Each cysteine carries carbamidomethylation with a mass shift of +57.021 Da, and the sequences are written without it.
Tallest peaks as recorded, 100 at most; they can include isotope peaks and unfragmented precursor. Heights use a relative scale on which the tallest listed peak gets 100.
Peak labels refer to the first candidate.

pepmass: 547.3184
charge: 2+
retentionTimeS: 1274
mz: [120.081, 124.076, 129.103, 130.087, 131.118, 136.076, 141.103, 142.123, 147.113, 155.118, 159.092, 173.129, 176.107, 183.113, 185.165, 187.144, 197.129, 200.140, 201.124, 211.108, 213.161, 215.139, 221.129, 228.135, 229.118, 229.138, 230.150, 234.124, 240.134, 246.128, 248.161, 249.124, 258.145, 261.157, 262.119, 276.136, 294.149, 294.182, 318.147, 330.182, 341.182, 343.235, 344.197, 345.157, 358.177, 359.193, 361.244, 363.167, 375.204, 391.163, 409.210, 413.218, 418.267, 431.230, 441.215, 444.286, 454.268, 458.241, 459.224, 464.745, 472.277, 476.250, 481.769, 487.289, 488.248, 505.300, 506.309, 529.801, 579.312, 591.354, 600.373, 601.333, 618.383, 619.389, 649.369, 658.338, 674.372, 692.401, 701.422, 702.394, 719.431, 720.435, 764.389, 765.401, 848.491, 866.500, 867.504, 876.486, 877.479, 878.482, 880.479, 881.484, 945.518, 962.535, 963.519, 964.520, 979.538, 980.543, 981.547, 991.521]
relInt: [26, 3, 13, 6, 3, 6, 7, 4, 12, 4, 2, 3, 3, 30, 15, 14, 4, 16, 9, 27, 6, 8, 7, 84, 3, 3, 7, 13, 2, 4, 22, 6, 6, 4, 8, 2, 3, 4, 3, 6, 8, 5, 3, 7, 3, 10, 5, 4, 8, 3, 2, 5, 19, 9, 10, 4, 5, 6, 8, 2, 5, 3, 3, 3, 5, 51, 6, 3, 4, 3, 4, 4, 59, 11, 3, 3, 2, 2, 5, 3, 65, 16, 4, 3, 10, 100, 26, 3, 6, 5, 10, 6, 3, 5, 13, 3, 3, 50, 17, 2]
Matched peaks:
mz,ion
147.113,y1
248.161,y2
361.244,y3
418.267,y4
505.300,y5
618.383,y6
719.431,y7
866.500,y8
980.543,y9
228.135,b2
375.204,b3
476.250,b4
129.103,y1-H2O
130.087,y1-NH3
230.150,y2-H2O
343.235,y3-H2O
487.289,y5-H2O
600.373,y6-H2O
701.422,y7-H2O
848.491,y8-H2O
962.535,y9-H2O
963.519,y9-NH3
481.769,y9-H2O^2
211.108,b2-NH3
358.177,b3-NH3
458.241,b4-H2O
459.224,b4-NH3
200.140,a2
173.129,internal IS-CO
183.113,internal IS-H2O
187.144,internal TI-CO
197.129,internal TI-H2O
201.124,internal IS
215.139,internal TI
221.129,internal FT-CO
234.124,internal NF-CO
240.134,internal ISG-H2O
249.124,internal FT
258.145,internal ISG
262.119,internal NF
345.157,internal NFT-H2O
359.193,internal TISG
363.167,internal NFT
120.081,Imm-F
229.138,b2+i
619.389,y6+i
720.435,y7+i
867.504,y8+i
964.520,y9-NH3+i
981.547,y9+i
Candidate: INFTISGLTK [confident, 99%]
Modifications: none
Elemental formula: C50H84N12O15
Monoisotopic mass: 1092.6179 Da
Precursor mass error: +4.0 ppm
Bond coverage: 9 of 9
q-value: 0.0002
Source protein: ATP-dependent 6-phosphofructokinase (PF3D7_1128300, Q8II80)
Location: 930-939
Taxon: Plasmodium falciparum
Neutral mass: 1092.622 Da
Stretches of unproven order: none

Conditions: Origin (species): Plasmodium falciparum 3D7. Saponin-released gametocytes lysed in Triton buffer; histones acid-extracted (0.25 M HCl), TCA-precipitated, separated by SDS-PAGE, three gel slices digested with trypsin, chymotrypsin or elastase; NanoAcquity nanoLC coupled to Q Exactive Plus Orbitrap MS/MS. Sample details: strain: 3D7; material: gametocytes; extract: acid-extracted histones, in-gel digest. The digestion used trypsin. Instrument used: Q Exactive Plus.